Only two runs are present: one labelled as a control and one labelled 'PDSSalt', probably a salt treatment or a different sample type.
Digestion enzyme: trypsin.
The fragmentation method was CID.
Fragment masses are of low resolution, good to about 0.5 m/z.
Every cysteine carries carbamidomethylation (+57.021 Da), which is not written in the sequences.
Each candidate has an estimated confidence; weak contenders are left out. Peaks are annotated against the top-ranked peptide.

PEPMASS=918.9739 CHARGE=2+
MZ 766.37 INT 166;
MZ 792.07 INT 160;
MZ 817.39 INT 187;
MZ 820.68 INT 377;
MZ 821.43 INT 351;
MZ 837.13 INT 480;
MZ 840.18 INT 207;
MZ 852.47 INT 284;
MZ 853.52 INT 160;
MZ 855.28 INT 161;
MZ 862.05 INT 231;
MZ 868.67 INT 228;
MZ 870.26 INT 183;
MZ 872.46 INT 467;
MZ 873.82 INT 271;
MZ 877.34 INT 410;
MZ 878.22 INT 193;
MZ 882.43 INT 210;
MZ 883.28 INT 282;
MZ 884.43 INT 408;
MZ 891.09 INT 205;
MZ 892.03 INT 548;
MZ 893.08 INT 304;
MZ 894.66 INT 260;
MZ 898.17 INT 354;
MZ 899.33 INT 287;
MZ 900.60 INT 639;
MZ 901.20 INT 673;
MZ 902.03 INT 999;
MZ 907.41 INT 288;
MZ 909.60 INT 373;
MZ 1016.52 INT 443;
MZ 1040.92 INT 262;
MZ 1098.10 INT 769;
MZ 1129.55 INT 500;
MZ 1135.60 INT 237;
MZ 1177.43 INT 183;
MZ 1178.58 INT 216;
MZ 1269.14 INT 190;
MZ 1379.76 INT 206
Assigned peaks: 1129.55 [y9+]; 1016.52 [y8+]; 840.18 [y14++]; 1379.76 [y11+]
Putative IDs:
- SALVSSYITPVDFFYK 0.90
Error: -0.7 ppm | Intensity explained: 10% | Backbone bonds with an ion: 4 of 15 | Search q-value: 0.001 | Precursor neutral mass: 1835.933 Da